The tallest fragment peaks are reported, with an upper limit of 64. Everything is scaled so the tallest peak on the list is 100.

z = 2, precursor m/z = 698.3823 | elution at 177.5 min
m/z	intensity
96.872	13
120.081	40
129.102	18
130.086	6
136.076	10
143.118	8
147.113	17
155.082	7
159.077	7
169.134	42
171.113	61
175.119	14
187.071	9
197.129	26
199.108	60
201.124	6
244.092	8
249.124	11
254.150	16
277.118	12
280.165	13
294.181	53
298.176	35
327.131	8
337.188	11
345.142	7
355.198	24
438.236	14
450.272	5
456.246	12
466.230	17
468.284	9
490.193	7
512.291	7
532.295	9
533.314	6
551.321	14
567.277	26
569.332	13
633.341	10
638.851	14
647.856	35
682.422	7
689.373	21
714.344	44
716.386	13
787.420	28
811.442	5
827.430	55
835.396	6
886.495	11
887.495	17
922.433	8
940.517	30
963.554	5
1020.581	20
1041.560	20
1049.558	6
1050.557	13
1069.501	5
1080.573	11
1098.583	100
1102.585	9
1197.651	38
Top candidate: TPVGTIIFTGDFK (prob. 99%)
PTMs: none
Calculated mass: 1394.7446 Da
Precursor error: +3.9 ppm
Intensity explained: 76%
Cleavages seen: 11 of 12
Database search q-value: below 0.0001
Observed mass: 1394.750 Da
Fragment annotation:
m/z 147.11: y(1)
m/z 294.18: y(2)
m/z 466.23: y(4)
m/z 567.28: y(5)
m/z 714.34: y(6)
m/z 827.43: y(7)
m/z 940.52: y(8)
m/z 1041.56: y(9)
m/z 1098.58: y(10)
m/z 1197.65: y(11)
m/z 647.86: y(12)^2+
m/z 199.11: b(2)
m/z 298.18: b(3)
m/z 355.20: b(4)
m/z 456.25: b(5)
m/z 569.33: b(6)
m/z 1102.59: b(11)
m/z 129.10: y(1)-H2O
m/z 130.09: y(1)-NH3
m/z 1080.57: y(10)-H2O
m/z 638.85: y(12)-H2O^2+
m/z 280.17: b(3)-H2O
m/z 337.19: b(4)-H2O
m/z 438.24: b(5)-H2O
m/z 551.32: b(6)-H2O
m/z 171.11: a(2)
m/z 689.37: precursor-H2O^2+
m/z 159.08: int GT
m/z 169.13: int PV-CO
m/z 197.13: int PV
m/z 249.12: int FT
m/z 254.15: int PVG
m/z 468.28: int PVGTI
m/z 120.08: immonium F

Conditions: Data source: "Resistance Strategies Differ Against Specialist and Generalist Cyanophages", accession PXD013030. The sample: organism: Synechococcus; treatment: cyanophage infection. The proteins had been digested by trypsin. Recorded with HCD fragmentation (instrument: Q Exactive).